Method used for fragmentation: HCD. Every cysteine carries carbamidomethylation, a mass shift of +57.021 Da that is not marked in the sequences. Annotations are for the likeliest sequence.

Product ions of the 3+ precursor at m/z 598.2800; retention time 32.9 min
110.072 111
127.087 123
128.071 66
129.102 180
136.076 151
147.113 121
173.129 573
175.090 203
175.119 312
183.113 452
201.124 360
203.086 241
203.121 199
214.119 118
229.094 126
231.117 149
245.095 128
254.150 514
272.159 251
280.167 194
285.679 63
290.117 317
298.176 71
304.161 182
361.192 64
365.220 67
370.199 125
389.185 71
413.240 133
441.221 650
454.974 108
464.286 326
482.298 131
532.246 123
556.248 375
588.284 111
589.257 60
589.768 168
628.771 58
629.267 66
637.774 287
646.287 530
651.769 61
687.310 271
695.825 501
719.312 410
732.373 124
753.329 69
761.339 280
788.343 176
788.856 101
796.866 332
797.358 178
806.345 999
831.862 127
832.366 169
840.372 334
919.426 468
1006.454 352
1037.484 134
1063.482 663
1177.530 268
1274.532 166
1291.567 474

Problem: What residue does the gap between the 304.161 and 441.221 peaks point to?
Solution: The step is 137.060; histidine (H) has residue mass 137.059 and matches it.

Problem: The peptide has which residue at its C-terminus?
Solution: That is arginine (R).

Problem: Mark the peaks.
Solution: 175.12 y1 +R | 304.16 y2 +E | 441.22 y3 +H | 556.25 y4 +D | 719.31 y5 +Y | 806.35 y6 +S | 919.43 y7 +L | 1006.45 y8 +S | 1063.48 y9 +G | 532.25 y9^2 | 1177.53 y10 +N | 1291.57 y11 +N | 646.29 y11^2 | 695.83 y12^2 +V | 761.34 y13^2 +M | 796.87 y14^2 +A | 840.37 y15^2 +S | 201.12 b2 +IS | 272.16 b3 +A | 788.34 y6-H2O | 1274.53 y11-NH3 | 637.77 y11-NH3^2 | 687.31 y12-NH3^2 | 831.86 y15-NH3^2 | 183.11 b2-H2O | 254.15 b3-H2O | 173.13 a2 | 175.09 int AM-CO | 203.09 int AM | 203.12 int MV-CO | 214.12 int VN | 229.09 int NN | 231.12 int MV | 290.12 int SAM | 389.19 int SAMV | 110.07 imm. H | 136.08 imm. Y | 832.37 y15-NH3^2 M+1

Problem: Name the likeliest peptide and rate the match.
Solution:
1) ISAMVNNGSLSYDHER (90%)

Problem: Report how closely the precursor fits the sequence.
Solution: Theory gives m/z 598.2809; the error is then -1.6 ppm.